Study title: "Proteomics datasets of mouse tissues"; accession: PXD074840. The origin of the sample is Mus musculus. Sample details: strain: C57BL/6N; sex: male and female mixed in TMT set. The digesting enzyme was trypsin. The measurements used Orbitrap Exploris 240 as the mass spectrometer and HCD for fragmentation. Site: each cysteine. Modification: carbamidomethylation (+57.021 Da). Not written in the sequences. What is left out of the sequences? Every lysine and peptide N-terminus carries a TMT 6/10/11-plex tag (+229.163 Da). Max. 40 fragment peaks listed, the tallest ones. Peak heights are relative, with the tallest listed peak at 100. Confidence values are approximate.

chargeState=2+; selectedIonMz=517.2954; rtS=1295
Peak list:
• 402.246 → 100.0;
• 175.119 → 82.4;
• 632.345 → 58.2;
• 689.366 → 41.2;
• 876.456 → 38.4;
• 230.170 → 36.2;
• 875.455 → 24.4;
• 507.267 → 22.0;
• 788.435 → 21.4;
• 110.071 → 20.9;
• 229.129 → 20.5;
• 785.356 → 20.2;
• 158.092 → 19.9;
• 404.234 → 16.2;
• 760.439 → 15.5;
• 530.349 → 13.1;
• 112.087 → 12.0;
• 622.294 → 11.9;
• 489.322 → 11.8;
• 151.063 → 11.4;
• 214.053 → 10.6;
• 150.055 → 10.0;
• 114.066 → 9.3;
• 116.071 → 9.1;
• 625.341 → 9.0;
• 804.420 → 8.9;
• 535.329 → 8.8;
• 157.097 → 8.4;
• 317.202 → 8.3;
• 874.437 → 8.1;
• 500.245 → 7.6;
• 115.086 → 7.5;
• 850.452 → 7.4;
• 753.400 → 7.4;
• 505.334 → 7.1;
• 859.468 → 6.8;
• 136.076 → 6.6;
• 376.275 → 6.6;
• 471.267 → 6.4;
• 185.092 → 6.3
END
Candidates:
- SSIN[+0.9840]GVAR (near certain)
Mods: deamidation on N4; Calculated mass: 1032.5767 Da; Cleavages seen: 6 of 7; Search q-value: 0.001; Protein's organism: Mus musculus; Precursor neutral mass: 1032.576 Da; Order not fixed by the main ion series: I3-N4
Fragment assignments: 112.087: imm. R-NH3 | 157.097: int GV | 158.092: y_1-NH3 | 175.119: y_1 | 229.129: y_2-NH3 | 230.170: intact tag | 317.202: b_1 | 402.246: y_4 | 404.234: b_2 | 489.322: a_3 | 500.245: y_5-NH3 | 632.345: b_4 | 689.366: b_5 | 760.439: a_6 | 788.435: b_6 | 859.468: b_7